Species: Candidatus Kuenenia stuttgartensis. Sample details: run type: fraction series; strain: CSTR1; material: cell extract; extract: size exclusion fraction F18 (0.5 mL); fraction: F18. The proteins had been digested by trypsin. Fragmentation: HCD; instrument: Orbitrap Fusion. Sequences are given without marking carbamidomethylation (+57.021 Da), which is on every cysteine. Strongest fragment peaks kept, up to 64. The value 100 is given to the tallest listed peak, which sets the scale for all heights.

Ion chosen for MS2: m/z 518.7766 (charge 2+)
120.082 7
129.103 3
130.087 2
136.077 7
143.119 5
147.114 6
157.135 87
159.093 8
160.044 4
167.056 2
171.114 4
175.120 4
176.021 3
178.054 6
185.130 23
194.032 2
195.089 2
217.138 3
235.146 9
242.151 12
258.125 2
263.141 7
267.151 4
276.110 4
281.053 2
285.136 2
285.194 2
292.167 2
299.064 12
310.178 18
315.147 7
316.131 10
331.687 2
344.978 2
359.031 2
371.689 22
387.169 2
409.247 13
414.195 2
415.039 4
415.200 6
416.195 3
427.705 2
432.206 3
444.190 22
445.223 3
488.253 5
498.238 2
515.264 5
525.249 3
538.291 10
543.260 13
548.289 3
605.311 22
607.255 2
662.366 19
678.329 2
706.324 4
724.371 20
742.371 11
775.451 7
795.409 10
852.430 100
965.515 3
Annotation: 147.114 is y1 +K, 310.178 is y2 +Y, 409.247 is y3 +V, 538.291 is y4 +E, 724.371 is y5 +W, 795.409 is y6 +A, 852.430 is y7 +G, 965.515 is y8 +L, 185.130 is b2 +AL, 242.151 is b3 +G, 129.103 is y1-H2O, 130.087 is y1-NH3, 292.167 is y2-H2O, 157.135 is a2, 143.119 is internal LG-CO, 171.114 is internal LG, 235.146 is internal VY-CO, 258.125 is internal AW, 263.141 is internal VY, 315.147 is internal GAW, 316.131 is internal WE, 387.169 is internal AWE, 415.200 is internal WEV, 444.190 is internal GAWE, 136.077 is immonium Y, 159.093 is immonium W
Peptide: ALGAWEVYK (99%)
Modified residues: none; Formula: C50H73N11O13; Calculated monoisotopic mass: 1035.5389 Da; Precursor error: -0.3 ppm; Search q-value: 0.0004; Order not fixed by the main ion series: none